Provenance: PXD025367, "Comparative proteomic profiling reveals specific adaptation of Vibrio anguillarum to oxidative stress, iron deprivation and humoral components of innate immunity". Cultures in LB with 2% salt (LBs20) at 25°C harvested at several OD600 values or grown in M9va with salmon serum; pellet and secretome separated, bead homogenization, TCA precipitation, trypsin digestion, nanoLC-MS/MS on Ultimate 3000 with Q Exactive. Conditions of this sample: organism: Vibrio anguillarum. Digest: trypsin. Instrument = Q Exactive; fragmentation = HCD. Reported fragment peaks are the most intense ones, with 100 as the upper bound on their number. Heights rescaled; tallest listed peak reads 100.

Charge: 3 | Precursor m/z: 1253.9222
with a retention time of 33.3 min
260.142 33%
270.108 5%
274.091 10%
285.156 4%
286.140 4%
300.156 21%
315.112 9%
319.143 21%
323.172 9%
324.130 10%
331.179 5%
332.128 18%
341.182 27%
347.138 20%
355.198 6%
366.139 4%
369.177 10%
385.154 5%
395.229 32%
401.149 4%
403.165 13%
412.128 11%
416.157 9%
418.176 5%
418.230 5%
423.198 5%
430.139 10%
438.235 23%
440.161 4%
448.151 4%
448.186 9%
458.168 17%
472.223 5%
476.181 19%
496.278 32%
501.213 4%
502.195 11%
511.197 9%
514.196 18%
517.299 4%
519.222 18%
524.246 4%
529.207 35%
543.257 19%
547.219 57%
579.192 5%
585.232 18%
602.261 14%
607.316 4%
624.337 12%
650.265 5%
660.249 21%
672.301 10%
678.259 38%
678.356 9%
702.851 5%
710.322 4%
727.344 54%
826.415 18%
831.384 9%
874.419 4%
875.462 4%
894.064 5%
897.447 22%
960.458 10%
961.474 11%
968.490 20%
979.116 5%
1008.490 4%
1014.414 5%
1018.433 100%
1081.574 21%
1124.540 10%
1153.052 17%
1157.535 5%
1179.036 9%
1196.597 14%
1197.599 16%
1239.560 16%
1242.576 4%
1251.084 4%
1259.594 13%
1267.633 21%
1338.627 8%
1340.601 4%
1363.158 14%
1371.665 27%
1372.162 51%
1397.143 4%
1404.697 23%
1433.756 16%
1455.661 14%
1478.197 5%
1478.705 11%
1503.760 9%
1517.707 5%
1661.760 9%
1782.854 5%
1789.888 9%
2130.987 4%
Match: GSCVEAMKPDPKPDGLSEHYDVHADIAAVCQTFTK
Assignment confidence: almost certain, 98%
PTMs: none
Formula: C162H251N43O54S3
Monoisotopic mass: 3758.7379 Da
Precursor mass error: +1.8 ppm
Explained intensity: 70%
Assigned peaks: 260.142 (internal MK), 270.108 (internal PDG), 286.140 (internal DGL), 300.156 (internal VEA), 319.143 (a4+), 324.130 (internal HAD), 331.179 (internal AMK), 332.128 (internal CVE), 341.182 (internal KPD), 347.138 (b4+), 395.229 (y3+), 403.165 (internal CVEA), 416.157 (internal HYD), 423.198 (internal DVHA), 438.235 (internal KPDP), 448.186 (a5+), 458.168 (b5-H2O+), 472.223 (internal MKPD), 476.181 (b5+), 496.278 (y4+), 519.222 (a6+), 529.207 (b6-H2O+), 547.219 (b6+), 624.337 (y5+), 650.265 (a7+), 660.249 (b7-H2O+), 678.259 (b7+), 702.851 (y13++), 710.322 (y6-NH3+), 727.344 (y6+), 826.415 (y7+), 897.447 (y8+), 968.490 (y9+), 1018.433 (b10+), 1081.574 (y10+), 1124.540 (y20++), 1153.052 (y21++), 1196.597 (y11+), 1197.599 (y11+ isotope), 1267.633 (y12+), 1363.158 (y25-NH3++), 1371.665 (y25++), 1372.162 (y25++ isotope), 1404.697 (y13+), 1455.661 (b14+), 1503.760 (y14+)